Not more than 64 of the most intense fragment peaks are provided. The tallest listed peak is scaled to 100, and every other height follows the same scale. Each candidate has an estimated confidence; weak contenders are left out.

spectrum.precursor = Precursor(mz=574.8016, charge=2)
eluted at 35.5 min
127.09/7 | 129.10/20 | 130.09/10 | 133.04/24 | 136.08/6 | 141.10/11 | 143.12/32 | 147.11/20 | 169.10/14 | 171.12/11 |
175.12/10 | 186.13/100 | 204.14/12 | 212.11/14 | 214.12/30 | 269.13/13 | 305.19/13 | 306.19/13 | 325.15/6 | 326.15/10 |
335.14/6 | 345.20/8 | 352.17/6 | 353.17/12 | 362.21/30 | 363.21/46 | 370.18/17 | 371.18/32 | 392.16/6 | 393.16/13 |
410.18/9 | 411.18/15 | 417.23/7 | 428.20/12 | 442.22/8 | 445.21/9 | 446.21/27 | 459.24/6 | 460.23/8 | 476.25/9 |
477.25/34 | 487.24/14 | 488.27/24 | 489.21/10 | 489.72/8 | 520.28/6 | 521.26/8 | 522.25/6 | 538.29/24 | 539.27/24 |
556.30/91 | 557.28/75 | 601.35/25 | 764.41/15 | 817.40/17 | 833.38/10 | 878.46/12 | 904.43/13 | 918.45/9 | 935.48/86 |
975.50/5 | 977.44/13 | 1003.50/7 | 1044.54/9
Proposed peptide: NVGNYLAQNR, 0.99
Modified residues: none | Molecular formula: C48H77N17O16 | Calculated mass: 1147.5734 Da | Precursor mass error: +13.2 ppm | Share of listed intensity explained: 26%
Interpreted peaks: y1 = 175.12 | y3 = 417.23 | y5 = 601.35 | y6 = 764.41 | y7 = 878.46 | y8 = 935.48 | b2 = 214.12 | y8-NH3 = 918.45 | a2 = 186.13 | int(GNY) = 335.14 | int(YLAQ) = 476.25 | immonium Y = 136.08

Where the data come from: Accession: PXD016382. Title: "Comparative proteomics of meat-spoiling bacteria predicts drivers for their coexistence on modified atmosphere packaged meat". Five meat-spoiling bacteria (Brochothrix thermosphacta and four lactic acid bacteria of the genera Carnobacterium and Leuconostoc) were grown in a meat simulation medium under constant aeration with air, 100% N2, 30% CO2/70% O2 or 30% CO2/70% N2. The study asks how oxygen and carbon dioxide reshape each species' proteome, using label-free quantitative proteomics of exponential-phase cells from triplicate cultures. The sample: material: bacterial cells; medium: meat simulation medium; time: exponential growth phase. For digestion, trypsin was used. The instrument was Q Exactive HF-X, and the fragmentation method was HCD.